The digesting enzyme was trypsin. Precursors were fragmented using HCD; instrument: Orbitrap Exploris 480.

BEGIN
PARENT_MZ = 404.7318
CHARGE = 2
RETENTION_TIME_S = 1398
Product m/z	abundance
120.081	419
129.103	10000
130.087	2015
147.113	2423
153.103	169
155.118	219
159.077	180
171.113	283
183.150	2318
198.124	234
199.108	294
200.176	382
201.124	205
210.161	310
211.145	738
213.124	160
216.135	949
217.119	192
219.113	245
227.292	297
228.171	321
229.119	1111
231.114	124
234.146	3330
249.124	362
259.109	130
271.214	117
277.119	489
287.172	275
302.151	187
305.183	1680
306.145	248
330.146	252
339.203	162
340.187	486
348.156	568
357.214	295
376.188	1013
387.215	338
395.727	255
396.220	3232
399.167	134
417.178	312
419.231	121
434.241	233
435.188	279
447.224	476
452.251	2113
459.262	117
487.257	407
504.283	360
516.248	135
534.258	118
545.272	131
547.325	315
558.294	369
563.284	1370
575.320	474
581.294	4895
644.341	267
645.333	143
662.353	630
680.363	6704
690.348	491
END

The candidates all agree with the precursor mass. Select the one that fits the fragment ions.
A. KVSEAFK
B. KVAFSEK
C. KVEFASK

Which one? C, KVEFASK. Matched b and y ions by option: 5 for A, 5 for B and 11 for C.

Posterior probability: 99%
Interpreted peaks: y1 147.113 | y2 234.146 | y3 305.183 | y4 452.251 | y5 581.294 | y6 680.363 | b2 228.171 | b3 357.214 | b4 504.283 | b5 575.320 | b6 662.353 | y1-H2O 129.103 | y1-NH3 130.087 | y2-H2O 216.135 | y2-NH3 217.119 | y3-H2O 287.172 | y4-H2O 434.241 | y5-H2O 563.284 | b2-H2O 210.161 | b2-NH3 211.145 | b3-H2O 339.203 | b3-NH3 340.187 | b4-NH3 487.257 | b5-NH3 558.294 | b6-H2O 644.341 | a2 200.176 | a5 547.325 | p-H2O²⁺ 395.727 | p-NH3²⁺ 396.220 | internal AS 159.077 | internal VE-CO 201.124 | internal FA 219.113 | internal VE 229.119 | internal EF-CO 249.124 | internal EF-H2O 259.109 | internal EF 277.119 | internal FAS 306.145 | internal EFA-H2O 330.146 | internal EFA 348.156 | internal VEF 376.188 | internal EFAS 435.188 | internal VEFA 447.224 | immonium F 120.081